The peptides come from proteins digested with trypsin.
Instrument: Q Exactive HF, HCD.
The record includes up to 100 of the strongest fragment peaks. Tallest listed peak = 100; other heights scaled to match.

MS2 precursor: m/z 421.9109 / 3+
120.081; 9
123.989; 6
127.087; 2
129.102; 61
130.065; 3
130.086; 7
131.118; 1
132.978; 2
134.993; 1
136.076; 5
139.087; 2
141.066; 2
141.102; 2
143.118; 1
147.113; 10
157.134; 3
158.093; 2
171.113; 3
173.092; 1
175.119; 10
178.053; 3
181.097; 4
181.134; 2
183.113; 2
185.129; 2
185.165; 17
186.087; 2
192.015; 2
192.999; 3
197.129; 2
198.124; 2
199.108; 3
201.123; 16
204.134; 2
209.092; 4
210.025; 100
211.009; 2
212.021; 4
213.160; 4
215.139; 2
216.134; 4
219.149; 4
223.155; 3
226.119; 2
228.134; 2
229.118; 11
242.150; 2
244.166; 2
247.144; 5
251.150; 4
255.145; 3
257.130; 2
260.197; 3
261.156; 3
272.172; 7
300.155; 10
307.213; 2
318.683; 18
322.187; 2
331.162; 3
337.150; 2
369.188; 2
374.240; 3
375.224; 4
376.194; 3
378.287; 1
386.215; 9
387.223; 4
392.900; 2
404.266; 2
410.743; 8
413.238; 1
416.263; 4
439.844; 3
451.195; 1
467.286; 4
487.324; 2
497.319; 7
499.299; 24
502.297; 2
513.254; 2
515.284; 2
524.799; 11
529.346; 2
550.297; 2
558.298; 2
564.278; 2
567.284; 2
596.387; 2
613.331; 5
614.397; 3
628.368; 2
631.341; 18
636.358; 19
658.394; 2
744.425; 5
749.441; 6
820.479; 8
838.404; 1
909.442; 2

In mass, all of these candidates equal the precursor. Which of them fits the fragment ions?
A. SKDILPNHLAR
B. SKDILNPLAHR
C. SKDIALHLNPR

C, that is, SKDIALHLNPR. The b and y ions that match come to 7 for A, 7 for B and 16 for C.

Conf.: high
Peaks accounted for:
mz,ion
158.093,y1-NH3+
175.119,y1+
198.124,b2-H2O+
199.108,b2-NH3+
216.134,b2+
255.145,y2-NH3+
272.172,y2+
300.155,internal DIA
318.683,y5++
322.187,internal ALH
331.162,b3+
369.188,y3-NH3+
375.224,y6++
386.215,y3+
392.900,y10+++
410.743,y7++
413.238,internal DIAL
467.286,y8++
499.299,y4+
515.284,b5+
524.799,y9++
628.368,b6+
636.358,y5+
749.441,y6+
820.479,y7+